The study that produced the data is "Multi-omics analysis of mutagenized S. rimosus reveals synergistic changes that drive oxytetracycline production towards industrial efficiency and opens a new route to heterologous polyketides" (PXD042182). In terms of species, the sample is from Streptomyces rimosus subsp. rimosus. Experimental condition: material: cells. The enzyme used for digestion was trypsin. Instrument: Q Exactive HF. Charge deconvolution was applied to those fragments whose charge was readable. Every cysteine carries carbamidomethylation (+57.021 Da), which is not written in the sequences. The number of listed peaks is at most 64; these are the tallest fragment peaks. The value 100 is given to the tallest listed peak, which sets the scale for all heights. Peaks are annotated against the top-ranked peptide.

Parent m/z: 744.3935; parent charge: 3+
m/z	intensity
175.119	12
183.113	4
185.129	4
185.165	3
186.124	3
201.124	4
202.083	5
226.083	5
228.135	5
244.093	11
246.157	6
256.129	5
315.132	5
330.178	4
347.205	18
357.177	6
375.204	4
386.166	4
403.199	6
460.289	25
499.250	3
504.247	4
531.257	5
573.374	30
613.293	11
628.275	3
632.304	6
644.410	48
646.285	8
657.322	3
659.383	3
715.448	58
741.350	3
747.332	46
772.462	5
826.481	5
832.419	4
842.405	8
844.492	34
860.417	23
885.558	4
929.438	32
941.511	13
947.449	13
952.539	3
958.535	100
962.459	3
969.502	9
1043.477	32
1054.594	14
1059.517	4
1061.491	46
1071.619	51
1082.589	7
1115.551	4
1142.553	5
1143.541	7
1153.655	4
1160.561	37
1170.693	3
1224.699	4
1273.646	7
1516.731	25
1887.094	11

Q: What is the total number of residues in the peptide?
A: Residues: 22.

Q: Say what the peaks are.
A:
- 958.535: y(9)
- 715.448: y(7)
- 1071.619: y(10)
- 644.410: y(6)
- 1061.491: b(11)
- 747.332: b(8)
- 1160.561: b(12)
- 844.492: y(8)
- 929.438: b(10)-H2O
- 1043.477: b(11)-H2O
- 573.374: y(5)
- 460.289: y(4)
- 1516.731: b(15)
- 860.417: b(9)
- 347.205: y(3)
- 1054.594: y(10)-NH3
- 941.511: y(9)-NH3
- 947.449: b(10)
- 175.119: y(1)
- 244.093: internal-NE
- 842.405: b(9)-H2O
- 1143.541: b(12)-NH3
- 1273.646: b(13)
- 246.157: y(2)
- 403.199: b(4)
- 632.304: b(7)
- 357.177: internal-LNE
- 228.135: a(3)
- 826.481: y(8)-H2O
- 1142.553: b(12)-H2O
- 202.083: internal-SN
- 315.132: internal-NEA
- 256.129: b(3)
- 531.257: internal-PGFTGA
- 226.083: internal-NE-H2O
- 183.113: internal-LS-H2O
- 201.124: internal-LS
- 504.247: b(5)
- 1153.655: y(11)-NH3
- 330.178: y(3)-NH3
- 185.129: internal-AL
- 375.204: a(4)
- 386.166: internal-NEAA
- 832.419: a(9)
- 1170.693: y(11)

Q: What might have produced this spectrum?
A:
1. TPGFTGADLSNVLNEAALLTAR 98%

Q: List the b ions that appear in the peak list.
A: b3, b4, b5, b7, b8, b9, b10, b11, b12, b13 and b15.